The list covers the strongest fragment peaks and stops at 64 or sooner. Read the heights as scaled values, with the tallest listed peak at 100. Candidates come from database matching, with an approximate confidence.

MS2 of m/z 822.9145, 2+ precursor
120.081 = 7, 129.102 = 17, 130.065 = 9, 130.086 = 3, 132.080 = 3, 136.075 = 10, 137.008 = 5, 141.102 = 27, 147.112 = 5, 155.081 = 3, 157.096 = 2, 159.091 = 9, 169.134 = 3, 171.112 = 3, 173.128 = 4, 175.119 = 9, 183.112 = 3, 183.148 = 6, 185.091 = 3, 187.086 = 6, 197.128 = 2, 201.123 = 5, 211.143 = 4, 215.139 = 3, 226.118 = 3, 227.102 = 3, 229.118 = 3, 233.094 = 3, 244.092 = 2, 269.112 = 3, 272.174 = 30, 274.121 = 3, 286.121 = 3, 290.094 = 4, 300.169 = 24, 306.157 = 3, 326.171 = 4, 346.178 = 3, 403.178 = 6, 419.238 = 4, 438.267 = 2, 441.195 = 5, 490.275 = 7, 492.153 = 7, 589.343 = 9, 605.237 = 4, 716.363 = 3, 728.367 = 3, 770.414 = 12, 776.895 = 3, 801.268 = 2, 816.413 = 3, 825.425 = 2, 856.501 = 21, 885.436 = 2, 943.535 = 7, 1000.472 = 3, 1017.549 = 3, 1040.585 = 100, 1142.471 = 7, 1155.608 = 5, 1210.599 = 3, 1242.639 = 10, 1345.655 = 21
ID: IWCSDPSPGIVAFPR (secure, 99%)
Chemical formula: C76H113N19O20S; Theoretical neutral mass: 1643.8130 Da; Cleavages seen: 11 of 14; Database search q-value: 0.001; Protein: Tyrosine-protein kinase receptor (NTRK2, F7DGW1); Location: 43-57; Taxon: Macaca mulatta; Neutral mass: 1643.814 Da; Residues the ladder does not order: I1-W2, P8-I10
Explained peaks: [(120.08, "Imm-F"), (155.08, "internal-PG"), (157.10, "internal-PS-CO"), (159.09, "Imm-W"), (171.11, "internal-GI"), (175.12, "y1"), (185.09, "internal-PS"), (272.17, "y2"), (290.09, "internal-WC"), (300.17, "b2"), (403.18, "b3"), (419.24, "y3"), (438.27, "internal-PGIVA"), (490.28, "y4"), (492.15, "internal-WCSD"), (589.34, "y5"), (605.24, "b5"), (856.50, "y8"), (943.54, "y9"), (1040.59, "y10"), (1155.61, "y11"), (1242.64, "y12"), (1345.66, "y13")]

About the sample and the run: The study's record names Macaca mulatta and Rattus norvegicus. The sample: material: dorsolateral prefrontal cortex; time: 28.6 years of age; age group: aged; extract: heat-stable fraction, total lysate (unenriched). Proteins were proteolysed with trypsin. The mass spectrometer used for acquisition was Q Exactive.